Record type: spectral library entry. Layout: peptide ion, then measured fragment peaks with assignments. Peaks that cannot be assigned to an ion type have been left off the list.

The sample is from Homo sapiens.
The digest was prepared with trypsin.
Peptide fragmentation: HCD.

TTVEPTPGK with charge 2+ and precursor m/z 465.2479
(102.056 : 20) imm(E)
(129.103 : 73) y1-H2O
(130.087 : 56) y1-NH3
(147.113 : 29) y1
(175.106 : 34) a2
(185.092 : 29) b2-H2O
(187.109 : 5) y2-NH3
(203.103 : 31) b2
(204.135 : 17) y2
(283.178 : 8) y3-H2O
(284.161 : 25) b3-H2O
(301.188 : 100) y3
(402.235 : 11) y4
(481.278 : 21) y5-H2O
(499.289 : 43) y5
(610.322 : 33) y6-H2O
(628.329 : 10) y6
(727.407 : 31) y7
Estimated confidence: 90%

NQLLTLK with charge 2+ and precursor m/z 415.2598
(101.072 : 6) imm(Q)
(129.102 : 50) y1-H2O
(130.087 : 41) y1-NH3
(147.113 : 81) y1
(187.144 : 13) internal LT-CO
(197.128 : 6) internal LT-H2O
(199.181 : 7) internal LL-CO
(215.140 : 12) internal LT
(226.082 : 39) b2-NH3
(227.175 : 14) internal LL
(242.186 : 6) y2-H2O
(243.109 : 35) b2
(260.197 : 47) y2
(310.213 : 22) internal LLT-H2O
(328.222 : 18) internal LLT
(349.234 : 14) y6-H2O++
(356.193 : 11) b3
(361.244 : 71) y3
(456.317 : 17) y4-H2O
(474.328 : 100) y4
(569.400 : 6) y5-H2O
(587.416 : 64) y5
(698.447 : 16) y6-NH3
(715.475 : 6) y6
Estimated confidence: 99%

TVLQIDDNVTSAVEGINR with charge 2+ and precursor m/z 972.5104
(101.071 : 22) imm(Q)
(173.129 : 41) a2
(175.120 : 23) y1
(201.124 : 64) b2
(214.156 : 9) internal LQ-CO
(228.135 : 21) internal IN
(242.151 : 55) internal LQ
(285.155 : 15) internal GIN
(289.162 : 17) y2
(314.209 : 23) b3
(424.257 : 9) b4-H2O
(442.269 : 24) b4
(459.270 : 31) y4
(555.349 : 8) b5
(588.310 : 32) y5
(687.381 : 18) y6
(758.415 : 14) y7
(806.897 : 8) y15-H2O++
(845.454 : 42) y8
(946.497 : 94) y9
(998.517 : 9) b9
(1045.566 : 29) y10
(1159.599 : 28) y11
(1274.627 : 30) y12
(1372.641 : 13) y13-NH3
(1389.662 : 100) y13
(1502.750 : 60) y14
(1613.786 : 10) y15-NH3
(1630.802 : 15) y15
(1743.905 : 9) y16
Estimated confidence: 90%

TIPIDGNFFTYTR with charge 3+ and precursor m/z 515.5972
(120.081 : 100) imm(F)
(136.076 : 5) imm(Y)
(175.119 : 15) y1
(183.149 : 40) internal IP-CO
(187.144 : 93) a2
(211.143 : 5) internal IP
(215.139 : 13) b2
(259.140 : 6) y2-NH3
(276.167 : 9) y2
(326.169 : 7) internal PID
(439.232 : 15) y3
(497.235 : 10) internal PIDGN
(540.278 : 45) y4
(644.309 : 9) internal PIDGNF
(687.347 : 22) y5
(1005.482 : 6) y8
(1120.512 : 27) y9
Estimated confidence: 99%